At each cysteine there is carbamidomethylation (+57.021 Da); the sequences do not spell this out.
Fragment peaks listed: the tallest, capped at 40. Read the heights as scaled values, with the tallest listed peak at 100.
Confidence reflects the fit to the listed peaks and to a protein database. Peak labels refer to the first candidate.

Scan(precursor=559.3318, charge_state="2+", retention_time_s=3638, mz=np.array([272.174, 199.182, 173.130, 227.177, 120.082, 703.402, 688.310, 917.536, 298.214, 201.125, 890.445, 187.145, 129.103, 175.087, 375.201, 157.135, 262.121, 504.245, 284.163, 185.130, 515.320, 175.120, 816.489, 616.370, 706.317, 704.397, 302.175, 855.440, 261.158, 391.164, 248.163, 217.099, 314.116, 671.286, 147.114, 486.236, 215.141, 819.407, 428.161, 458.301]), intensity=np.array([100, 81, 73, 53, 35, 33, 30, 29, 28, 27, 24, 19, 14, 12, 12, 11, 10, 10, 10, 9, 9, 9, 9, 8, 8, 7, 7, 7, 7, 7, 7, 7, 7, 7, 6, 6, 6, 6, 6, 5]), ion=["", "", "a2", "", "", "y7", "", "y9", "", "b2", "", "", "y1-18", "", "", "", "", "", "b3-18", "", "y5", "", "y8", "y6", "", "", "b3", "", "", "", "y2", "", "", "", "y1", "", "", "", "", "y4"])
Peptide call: TVTISTGPITK
ID confidence: 99%
Mods: none
Backbone bonds with an ion: 8 of 10
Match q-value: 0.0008
Measured neutral mass: 1116.649 Da

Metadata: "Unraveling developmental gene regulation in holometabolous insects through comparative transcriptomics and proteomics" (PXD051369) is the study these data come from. The sample was sourced from Bombyx mori. The sample: material: whole animal; time: egg, freshly laid (white); stage: egg. Enzymatic digestion was performed using trypsin. For these measurements the instrument was Orbitrap Exploris 480 and fragmentation was done by HCD.